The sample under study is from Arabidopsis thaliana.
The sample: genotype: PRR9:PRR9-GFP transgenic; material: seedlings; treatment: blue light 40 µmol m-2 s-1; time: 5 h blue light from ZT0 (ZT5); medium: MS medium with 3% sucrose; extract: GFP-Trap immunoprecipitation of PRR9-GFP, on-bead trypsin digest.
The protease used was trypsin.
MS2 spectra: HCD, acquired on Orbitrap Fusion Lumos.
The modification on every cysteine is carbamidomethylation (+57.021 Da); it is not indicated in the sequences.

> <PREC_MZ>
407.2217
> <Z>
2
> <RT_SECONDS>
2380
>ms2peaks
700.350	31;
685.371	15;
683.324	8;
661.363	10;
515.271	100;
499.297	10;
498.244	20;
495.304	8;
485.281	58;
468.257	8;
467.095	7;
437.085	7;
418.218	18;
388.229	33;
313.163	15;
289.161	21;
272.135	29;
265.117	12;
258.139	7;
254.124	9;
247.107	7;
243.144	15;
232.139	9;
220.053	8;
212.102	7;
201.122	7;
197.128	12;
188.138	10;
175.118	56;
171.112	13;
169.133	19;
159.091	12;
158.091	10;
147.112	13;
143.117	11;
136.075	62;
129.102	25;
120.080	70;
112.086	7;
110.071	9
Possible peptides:
* LGQPGWR 0.98
Modifications: none; Chemical formula: C37H56N12O9; Bond coverage: 5 of 6; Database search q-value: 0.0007; Order not shown by the fragments: G5-W6
Assignments: 112.086: imm(R-NH3), 143.117: a2, 158.091: y1-NH3, 159.091: imm(W), 171.112: b2, 175.118: y1, 258.139: y4 2+, 418.218: y3, 498.244: y4-NH3, 515.271: y4, 683.324: y6-NH3, 700.350: y6